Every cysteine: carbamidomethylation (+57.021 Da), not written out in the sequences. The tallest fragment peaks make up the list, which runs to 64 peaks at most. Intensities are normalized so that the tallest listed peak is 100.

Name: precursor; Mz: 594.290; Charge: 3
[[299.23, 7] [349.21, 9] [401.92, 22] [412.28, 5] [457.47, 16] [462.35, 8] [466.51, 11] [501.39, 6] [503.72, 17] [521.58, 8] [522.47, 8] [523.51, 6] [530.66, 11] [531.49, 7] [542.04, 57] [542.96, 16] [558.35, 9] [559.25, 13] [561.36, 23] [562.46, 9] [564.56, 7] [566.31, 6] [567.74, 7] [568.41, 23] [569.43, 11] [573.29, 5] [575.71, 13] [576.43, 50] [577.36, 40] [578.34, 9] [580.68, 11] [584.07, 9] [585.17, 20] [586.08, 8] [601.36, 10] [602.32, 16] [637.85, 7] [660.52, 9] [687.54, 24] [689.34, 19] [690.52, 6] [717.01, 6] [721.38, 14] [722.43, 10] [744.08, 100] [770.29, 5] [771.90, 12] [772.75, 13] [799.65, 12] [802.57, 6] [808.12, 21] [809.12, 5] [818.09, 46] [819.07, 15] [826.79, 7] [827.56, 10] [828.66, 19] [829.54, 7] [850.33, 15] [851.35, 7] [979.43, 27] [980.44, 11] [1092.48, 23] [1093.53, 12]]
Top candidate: no confident match
Precursor neutral mass: 1779.848 Da

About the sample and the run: Taxon: Homo sapiens. 100 µg protein extract separated on 10% SDS-PAGE; each lane cut into 22 bands, in-gel trypsin digestion; label-free LC-MS/MS on LTQ or LTQ Orbitrap Velos. Conditions of this sample: material: carotid atherosclerotic plaque tissue; clinical group: carotid atherosclerosis; method: SDS-PAGE in-gel tryptic digest, label-free LC-MS/MS; fraction: gel band 14. enzyme=trypsin. Acquired with CID fragmentation. Expect fragment mass errors of up to 0.5 m/z.